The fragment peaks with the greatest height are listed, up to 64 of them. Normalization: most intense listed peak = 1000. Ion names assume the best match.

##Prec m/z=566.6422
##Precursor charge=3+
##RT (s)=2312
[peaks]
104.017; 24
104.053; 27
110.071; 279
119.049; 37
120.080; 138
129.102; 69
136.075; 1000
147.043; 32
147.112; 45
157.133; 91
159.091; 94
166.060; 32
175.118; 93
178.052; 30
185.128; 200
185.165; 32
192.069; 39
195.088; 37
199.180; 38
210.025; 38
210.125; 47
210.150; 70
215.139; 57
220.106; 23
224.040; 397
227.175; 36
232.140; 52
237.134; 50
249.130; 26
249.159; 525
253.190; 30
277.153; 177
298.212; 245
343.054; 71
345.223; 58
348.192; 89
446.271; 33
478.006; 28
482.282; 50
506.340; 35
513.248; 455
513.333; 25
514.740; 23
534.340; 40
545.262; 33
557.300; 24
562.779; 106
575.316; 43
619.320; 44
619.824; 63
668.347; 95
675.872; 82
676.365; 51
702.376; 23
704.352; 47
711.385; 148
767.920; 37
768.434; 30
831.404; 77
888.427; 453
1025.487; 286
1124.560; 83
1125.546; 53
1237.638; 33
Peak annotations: 175.118 [y1], 232.140 [y2], 345.223 [y3], 482.282 [y4], 668.347 [y6], 831.404 [y7], 888.427 [y8], 1025.487 [y9], 513.248 [y9²⁺], 1124.560 [y10], 562.779 [y10²⁺], 1237.638 [y11], 619.320 [y11²⁺], 675.872 [y12²⁺], 711.385 [y13²⁺], 767.920 [y14²⁺], 277.153 [b2], 348.192 [b3], 702.376 [y13-H2O²⁺], 249.159 [a2], 157.133 [int(LA-CO)], 185.128 [int(LA)], 195.088 [int(HG)], 199.180 [int(LL-CO)], 227.175 [int(LL)], 237.134 [int(VH)], 298.212 [int(LAL)], 110.071 [imm(H)], 136.075 [imm(Y)], 619.824 [y11²⁺+i]
Possible peptides:
  YLALLVHGYGEHLGR (confidence 0.99)
PTMs: none
Calculated mass: 1696.9049 Da
Intensity explained: 73%
Cleavages seen: 13 of 14
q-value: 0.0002
Precursor neutral mass: 1696.905 Da
Order not fixed by the main ion series: G10-E11

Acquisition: Digested with trypsin. The instrument in this experiment was Q Exactive HF.